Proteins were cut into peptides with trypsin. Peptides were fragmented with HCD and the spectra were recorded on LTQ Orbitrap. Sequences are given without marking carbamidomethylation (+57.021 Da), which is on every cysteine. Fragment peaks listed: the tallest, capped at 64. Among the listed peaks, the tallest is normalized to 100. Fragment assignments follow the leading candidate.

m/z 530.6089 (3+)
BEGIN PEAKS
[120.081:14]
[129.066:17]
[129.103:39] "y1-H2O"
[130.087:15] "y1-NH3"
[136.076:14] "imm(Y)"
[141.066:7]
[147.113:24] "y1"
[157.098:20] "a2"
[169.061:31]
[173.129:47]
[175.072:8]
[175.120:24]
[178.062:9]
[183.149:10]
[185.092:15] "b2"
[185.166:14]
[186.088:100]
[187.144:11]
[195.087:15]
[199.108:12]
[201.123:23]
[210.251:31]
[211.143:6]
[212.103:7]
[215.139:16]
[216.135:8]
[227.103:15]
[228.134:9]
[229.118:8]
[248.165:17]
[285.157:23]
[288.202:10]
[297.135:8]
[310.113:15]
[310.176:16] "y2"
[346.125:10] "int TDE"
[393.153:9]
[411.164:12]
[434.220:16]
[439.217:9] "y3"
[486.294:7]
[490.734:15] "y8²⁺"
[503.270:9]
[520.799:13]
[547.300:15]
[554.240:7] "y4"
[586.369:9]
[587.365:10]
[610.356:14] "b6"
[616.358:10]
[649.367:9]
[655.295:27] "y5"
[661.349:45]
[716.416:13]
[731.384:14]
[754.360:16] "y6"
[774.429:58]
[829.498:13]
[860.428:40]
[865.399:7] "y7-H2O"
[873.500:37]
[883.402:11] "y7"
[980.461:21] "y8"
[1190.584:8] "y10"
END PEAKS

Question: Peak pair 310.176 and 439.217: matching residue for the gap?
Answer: That is a gap of 129.041, so it matches glutamate (E) (residue mass 129.043).

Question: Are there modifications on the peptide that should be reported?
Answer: None.

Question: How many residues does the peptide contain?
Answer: Number of residues: 14.

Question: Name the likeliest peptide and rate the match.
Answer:
1) SPSKPLPEVTDEYK | near certain, 99%